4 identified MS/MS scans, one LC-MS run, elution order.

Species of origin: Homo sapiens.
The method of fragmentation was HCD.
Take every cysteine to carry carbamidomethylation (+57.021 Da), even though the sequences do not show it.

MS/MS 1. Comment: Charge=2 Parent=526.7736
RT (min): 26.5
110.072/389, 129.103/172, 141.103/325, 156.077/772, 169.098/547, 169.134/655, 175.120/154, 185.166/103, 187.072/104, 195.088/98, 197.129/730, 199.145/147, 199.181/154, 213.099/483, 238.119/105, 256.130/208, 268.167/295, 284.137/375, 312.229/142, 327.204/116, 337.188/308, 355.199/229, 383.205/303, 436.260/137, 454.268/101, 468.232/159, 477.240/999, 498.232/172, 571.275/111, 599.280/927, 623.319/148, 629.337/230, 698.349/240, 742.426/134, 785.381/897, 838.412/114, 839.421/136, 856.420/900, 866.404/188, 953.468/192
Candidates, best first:
1) VPASVTDVAGH | 99%
Mods: none
Organism: Homo sapiens
Peak identities:
110.072/389 Imm-H, 129.103/172 unassigned, 141.103/325 int PA-CO, 156.077/772 y1, 169.098/547 int PA, 169.134/655 a2, 175.120/154 unassigned, 185.166/103 unassigned, 187.072/104 unassigned, 195.088/98 y2-H2O, 197.129/730 b2, 199.145/147 unassigned, 199.181/154 unassigned, 213.099/483 y2, 238.119/105 int PAS-H2O, 256.130/208 int PAS, 268.167/295 b3, 284.137/375 y3, 312.229/142 unassigned, 327.204/116 a4, 337.188/308 b4-H2O, 355.199/229 b4, 383.205/303 y4, 436.260/137 b5-H2O, 454.268/101 b5, 468.232/159 y10-H2O^2+, 477.240/999 y10^2+, 498.232/172 y5, 571.275/111 int PASVTD, 599.280/927 y6, 623.319/148 unassigned, 629.337/230 unassigned, 698.349/240 y7, 742.426/134 unassigned, 785.381/897 y8, 838.412/114 y9-H2O, 839.421/136 unassigned, 856.420/900 y9, 866.404/188 unassigned, 953.468/192 y10

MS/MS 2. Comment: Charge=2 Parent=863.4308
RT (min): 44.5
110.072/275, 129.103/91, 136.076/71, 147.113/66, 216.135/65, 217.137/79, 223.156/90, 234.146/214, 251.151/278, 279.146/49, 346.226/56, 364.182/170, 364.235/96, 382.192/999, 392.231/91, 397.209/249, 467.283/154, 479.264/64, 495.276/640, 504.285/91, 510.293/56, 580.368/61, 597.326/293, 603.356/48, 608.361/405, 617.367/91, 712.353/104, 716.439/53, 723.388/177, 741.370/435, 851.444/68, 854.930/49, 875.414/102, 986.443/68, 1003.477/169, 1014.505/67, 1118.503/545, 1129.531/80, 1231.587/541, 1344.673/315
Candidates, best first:
1) MLHLIDQYDSLYSK | 99%
Mods: none
Organism: Homo sapiens
Peak identities:
110.072/275 Imm-H, 129.103/91 y1-H2O, 136.076/71 Imm-Y, 147.113/66 y1, 216.135/65 y2-H2O, 217.137/79 a2, 223.156/90 int LH-CO, 234.146/214 y2, 251.151/278 int LH, 279.146/49 unassigned, 346.226/56 unassigned, 364.182/170 b3-H2O, 364.235/96 int LHL, 382.192/999 b3, 392.231/91 unassigned, 397.209/249 y3, 467.283/154 a4, 479.264/64 int HLID, 495.276/640 b4, 504.285/91 unassigned, 510.293/56 y4, 580.368/61 a5, 597.326/293 y5, 603.356/48 unassigned, 608.361/405 b5, 617.367/91 unassigned, 712.353/104 y6, 716.439/53 unassigned, 723.388/177 b6, 741.370/435 y12^2+, 851.444/68 b7, 854.930/49 unassigned, 875.414/102 y7, 986.443/68 y8-NH3, 1003.477/169 y8, 1014.505/67 b8, 1118.503/545 y9, 1129.531/80 b9, 1231.587/541 y10, 1344.673/315 y11

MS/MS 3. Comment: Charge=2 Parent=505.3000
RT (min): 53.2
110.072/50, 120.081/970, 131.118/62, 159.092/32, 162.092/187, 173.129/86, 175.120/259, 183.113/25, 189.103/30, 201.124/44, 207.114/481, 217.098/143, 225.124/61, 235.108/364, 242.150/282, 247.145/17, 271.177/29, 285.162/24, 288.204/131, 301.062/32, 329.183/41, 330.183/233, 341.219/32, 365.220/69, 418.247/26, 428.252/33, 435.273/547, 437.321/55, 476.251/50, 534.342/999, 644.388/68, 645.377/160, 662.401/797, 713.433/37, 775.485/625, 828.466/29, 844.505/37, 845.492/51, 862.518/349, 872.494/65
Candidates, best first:
1) FSLQVFLR | 90%
Mods: none
Organism: Homo sapiens
Peak identities:
110.072/50 unassigned, 120.081/970 Imm-F, 131.118/62 unassigned, 159.092/32 unassigned, 162.092/187 unassigned, 173.129/86 int SL-CO, 175.120/259 y1, 183.113/25 int SL-H2O, 189.103/30 unassigned, 201.124/44 int SL, 207.114/481 a2, 217.098/143 b2-H2O, 225.124/61 unassigned, 235.108/364 b2, 242.150/282 int LQ, 247.145/17 int VF, 271.177/29 y2-NH3, 285.162/24 unassigned, 288.204/131 y2, 301.062/32 unassigned, 329.183/41 int SLQ, 330.183/233 b3-H2O, 341.219/32 int LQV, 365.220/69 unassigned, 418.247/26 y3-NH3, 428.252/33 int SLQV, 435.273/547 y3, 437.321/55 unassigned, 476.251/50 b4, 534.342/999 y4, 644.388/68 unassigned, 645.377/160 y5-NH3, 662.401/797 y5, 713.433/37 unassigned, 775.485/625 y6, 828.466/29 unassigned, 844.505/37 y7-H2O, 845.492/51 y7-NH3, 862.518/349 y7, 872.494/65 unassigned

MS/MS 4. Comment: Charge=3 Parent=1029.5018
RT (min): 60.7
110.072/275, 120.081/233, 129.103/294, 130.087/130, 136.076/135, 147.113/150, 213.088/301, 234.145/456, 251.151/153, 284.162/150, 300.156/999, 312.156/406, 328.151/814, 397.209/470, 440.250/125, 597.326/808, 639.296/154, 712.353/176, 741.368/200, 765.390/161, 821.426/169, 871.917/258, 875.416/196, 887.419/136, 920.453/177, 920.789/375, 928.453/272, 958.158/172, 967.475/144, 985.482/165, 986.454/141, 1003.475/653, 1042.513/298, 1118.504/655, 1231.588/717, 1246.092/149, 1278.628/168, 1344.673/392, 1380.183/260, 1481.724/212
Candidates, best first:
1) (ac)-GDIPDVKNDFAFMLHLIDQYDSLYSK | 99%
Mods: acetylation on the N-terminus
Organism: Homo sapiens
Peak identities:
110.072/275 Imm-H, 120.081/233 Imm-F, 129.103/294 y1-H2O, 130.087/130 y1-NH3, 136.076/135 Imm-Y, 147.113/150 y1, 213.088/301 int PD, 234.145/456 y2, 251.151/153 int LH, 284.162/150 unassigned, 300.156/999 a3, 312.156/406 int PDV, 328.151/814 b3, 397.209/470 y3, 440.250/125 int PDVK, 597.326/808 y5, 639.296/154 b6, 712.353/176 y6, 741.368/200 y12^2+, 765.390/161 unassigned, 821.426/169 unassigned, 871.917/258 b15^2+, 875.416/196 y7, 887.419/136 unassigned, 920.453/177 y23^3+, 920.789/375 y23^3+ iso1, 928.453/272 b16^2+, 958.158/172 unassigned, 967.475/144 unassigned, 985.482/165 unassigned, 986.454/141 y8-NH3, 1003.475/653 y8, 1042.513/298 b18^2+, 1118.504/655 y9, 1231.588/717 y10, 1246.092/149 unassigned, 1278.628/168 unassigned, 1344.673/392 y11, 1380.183/260 y23^2+, 1481.724/212 y12